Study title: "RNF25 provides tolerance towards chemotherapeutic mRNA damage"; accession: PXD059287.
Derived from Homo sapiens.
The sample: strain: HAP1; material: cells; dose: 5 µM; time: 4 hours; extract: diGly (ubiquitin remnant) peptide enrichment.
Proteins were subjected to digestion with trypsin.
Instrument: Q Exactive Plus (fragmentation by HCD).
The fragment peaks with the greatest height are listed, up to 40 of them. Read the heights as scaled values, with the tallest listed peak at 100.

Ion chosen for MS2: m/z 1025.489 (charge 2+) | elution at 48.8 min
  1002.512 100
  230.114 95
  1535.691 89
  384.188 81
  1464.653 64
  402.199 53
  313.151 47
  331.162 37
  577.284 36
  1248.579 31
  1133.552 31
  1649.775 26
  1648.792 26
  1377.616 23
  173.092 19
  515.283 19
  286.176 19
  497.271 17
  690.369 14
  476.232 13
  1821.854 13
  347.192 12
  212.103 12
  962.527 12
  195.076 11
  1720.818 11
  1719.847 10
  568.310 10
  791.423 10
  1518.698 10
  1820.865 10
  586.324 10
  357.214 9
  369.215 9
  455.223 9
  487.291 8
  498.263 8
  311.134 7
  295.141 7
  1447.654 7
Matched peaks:
m/z 347.192: y3+
m/z 476.232: y4+
m/z 577.284: y5+
m/z 690.369: y6+
m/z 791.423: y7+
m/z 1002.512: y9+
m/z 1133.552: y10+
m/z 1248.579: y11+
m/z 1377.616: y12+
m/z 1464.653: y13+
m/z 1535.691: y14+
m/z 1820.865: y17+
m/z 230.114: b2+
m/z 331.162: b3+
m/z 402.199: b4+
m/z 515.283: b5+
m/z 586.324: b6+
m/z 212.103: b2-H2O+
m/z 313.151: b3-H2O+
m/z 384.188: b4-H2O+
m/z 497.271: b5-H2O+
m/z 568.310: b6-H2O+
m/z 487.291: a5+
m/z 173.092: int. TA
m/z 286.176: int. TAI
m/z 357.214: int. TAIA
m/z 1821.854: y17+ M+1
Interpretation: TQTAIASEDMPNTLTEAEK
How sure: confident
Close rivals: n/a
Elemental formula: C84H140N22O35S
Explained intensity: 85%
Bonds covered: 14 of 18
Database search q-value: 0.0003
Source protein: Spectrin beta chain, non-erythrocytic 1 (SPTBN1, Q01082)
Protein positions: 1081-1099
Neutral mass: 2048.963 Da